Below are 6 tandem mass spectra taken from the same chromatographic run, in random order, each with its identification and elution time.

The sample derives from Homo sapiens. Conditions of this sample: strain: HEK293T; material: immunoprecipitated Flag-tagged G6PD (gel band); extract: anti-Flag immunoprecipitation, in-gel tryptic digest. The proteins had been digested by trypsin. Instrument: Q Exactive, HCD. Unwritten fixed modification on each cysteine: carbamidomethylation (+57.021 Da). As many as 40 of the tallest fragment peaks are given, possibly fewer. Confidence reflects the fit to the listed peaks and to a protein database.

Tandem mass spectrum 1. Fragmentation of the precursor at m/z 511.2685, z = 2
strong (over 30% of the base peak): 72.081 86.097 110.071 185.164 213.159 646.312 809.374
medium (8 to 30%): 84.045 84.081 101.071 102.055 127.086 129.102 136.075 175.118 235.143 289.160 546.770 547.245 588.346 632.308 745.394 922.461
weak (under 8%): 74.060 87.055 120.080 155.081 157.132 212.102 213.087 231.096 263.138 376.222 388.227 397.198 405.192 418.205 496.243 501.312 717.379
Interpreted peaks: y1 = 175.118, y3 = 418.205, y4 = 547.245, y5 = 646.312, y6 = 809.374, y6²⁺ = 405.192, y7 = 922.461, b2 = 213.159, b3 = 376.222, a2 = 185.164, YV-CO internal = 235.143, YV internal = 263.138, imm(V) = 72.081, imm(E-H2O) = 84.045, imm(L/I) = 86.097, imm(N) = 87.055, imm(E) = 102.055, imm(Y) = 136.075
Candidate peptides: {"VLYVENER": 0.99}
RT (min): 31.1

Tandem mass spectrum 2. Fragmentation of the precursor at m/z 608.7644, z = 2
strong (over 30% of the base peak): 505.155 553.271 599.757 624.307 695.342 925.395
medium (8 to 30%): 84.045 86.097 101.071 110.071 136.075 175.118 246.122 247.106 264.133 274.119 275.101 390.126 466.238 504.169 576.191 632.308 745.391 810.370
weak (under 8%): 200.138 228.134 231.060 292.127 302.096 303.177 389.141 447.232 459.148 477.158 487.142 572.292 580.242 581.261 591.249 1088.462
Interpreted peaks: y1 = 175.118, y2 = 303.177, y3 = 466.238, y4 = 553.271, y5 = 624.307, y6 = 695.342, y7 = 810.370, y8 = 925.395, y9 = 1088.462, b2 = 292.127, b2-H2O = 274.119, b2-NH3 = 275.101, b3-H2O = 389.141, b3-NH3 = 390.126, b4-H2O = 504.169, b4-NH3 = 505.155, b5-NH3 = 576.191, a1 = 101.071, a2 = 264.133, precursor-H2O²⁺ = 599.757, DD internal = 231.060, DDA internal = 302.096, imm(Q-NH3) = 84.045, imm(Y) = 136.075
Candidate peptides: {"QYDDAASYQR": 0.99}
RT (min): 26.8

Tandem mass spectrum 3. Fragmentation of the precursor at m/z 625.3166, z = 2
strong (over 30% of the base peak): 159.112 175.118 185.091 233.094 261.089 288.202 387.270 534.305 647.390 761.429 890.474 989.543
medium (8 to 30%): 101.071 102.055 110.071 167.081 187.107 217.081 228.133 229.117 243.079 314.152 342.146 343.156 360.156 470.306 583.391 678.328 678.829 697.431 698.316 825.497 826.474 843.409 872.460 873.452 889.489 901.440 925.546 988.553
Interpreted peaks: y1 = 175.118, y2 = 288.202, y3 = 387.270, y4 = 534.305, y5 = 647.390, y6 = 761.429, y7 = 890.474, y8 = 989.543, b2 = 261.089, b3 = 360.156, y4-CH4SO = 470.306, y5-CH4SO = 583.391, y6-CH4SO = 697.431, y7-CH4SO = 826.474, y7-NH3 = 873.452, y8-CH4SO = 925.546, b2-H2O = 243.079, b3-H2O = 342.146, b6-H2O = 698.316, a1 = 102.055, a2 = 233.094, NL internal = 228.133, VQ(+0.98) internal = 229.117
Candidate peptides: {"EMVQ(+0.98)NLM(+15.99)VLR": 0.98}
RT (min): 40.2

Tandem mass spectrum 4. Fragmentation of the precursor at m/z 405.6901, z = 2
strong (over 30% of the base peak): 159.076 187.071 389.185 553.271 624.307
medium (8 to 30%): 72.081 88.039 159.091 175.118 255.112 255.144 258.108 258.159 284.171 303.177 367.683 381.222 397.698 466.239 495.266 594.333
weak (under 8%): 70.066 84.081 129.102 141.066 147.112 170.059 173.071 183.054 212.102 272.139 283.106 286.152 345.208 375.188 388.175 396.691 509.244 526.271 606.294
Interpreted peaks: y1 = 175.118, y2 = 303.177, y3 = 466.239, y4 = 553.271, y5 = 624.307, b2 = 187.071, b3 = 258.108, y2-NH3 = 286.152, y5-H2O = 606.294, a1 = 88.039, a2 = 159.076
Candidate peptides: {"DAASYQR": 0.98}
RT (min): 20.6

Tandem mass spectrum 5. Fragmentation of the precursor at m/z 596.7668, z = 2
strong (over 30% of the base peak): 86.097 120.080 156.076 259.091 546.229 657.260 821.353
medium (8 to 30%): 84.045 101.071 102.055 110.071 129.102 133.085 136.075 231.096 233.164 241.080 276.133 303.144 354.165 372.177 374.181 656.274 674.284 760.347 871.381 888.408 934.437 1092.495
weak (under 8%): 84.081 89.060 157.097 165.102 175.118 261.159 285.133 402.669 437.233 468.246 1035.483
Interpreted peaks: y1 = 156.076, y2 = 303.144, y3 = 374.181, y5 = 546.229, y6 = 674.284, y7 = 821.353, y8 = 934.437, b2 = 259.091, b3 = 372.177, y2-H2O = 285.133, y6-H2O = 656.274, y6-NH3 = 657.260, y7-NH3²⁺ = 402.669, b2-H2O = 241.080, b3-H2O = 354.165, a1 = 102.055, a2 = 231.096, LF-CO internal = 233.164, LF internal = 261.159, FQ internal = 276.133, imm(E-H2O) = 84.045, imm(L/I) = 86.097, imm(Q) = 101.071, imm(H) = 110.071, imm(F) = 120.080
Candidate peptides: {"EELFQGDAFH": 0.99}
RT (min): 40.8

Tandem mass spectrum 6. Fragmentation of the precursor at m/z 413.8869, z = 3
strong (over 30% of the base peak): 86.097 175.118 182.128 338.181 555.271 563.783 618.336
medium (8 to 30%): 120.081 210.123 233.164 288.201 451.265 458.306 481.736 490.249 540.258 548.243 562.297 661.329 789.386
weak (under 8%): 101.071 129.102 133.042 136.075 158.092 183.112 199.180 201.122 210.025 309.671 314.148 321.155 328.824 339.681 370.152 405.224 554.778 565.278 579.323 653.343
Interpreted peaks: y1 = 175.118, y2 = 338.181, y3 = 451.265, y4 = 579.323, y7²⁺ = 490.249, y8²⁺ = 563.783, b5 = 661.329, b6 = 789.386, y1-NH3 = 158.092, y2-NH3 = 321.155, y4-NH3 = 562.297, y7-NH3²⁺ = 481.736, y8-H2O²⁺ = 554.778, y8-NH3²⁺ = 555.271, a2 = 233.164, FRED internal = 548.243, imm(L/I) = 86.097, imm(Q) = 101.071, imm(F) = 120.081, imm(Y) = 136.075
Candidate peptides: {"LFREDQIYR": 0.99}
RT (min): 33.7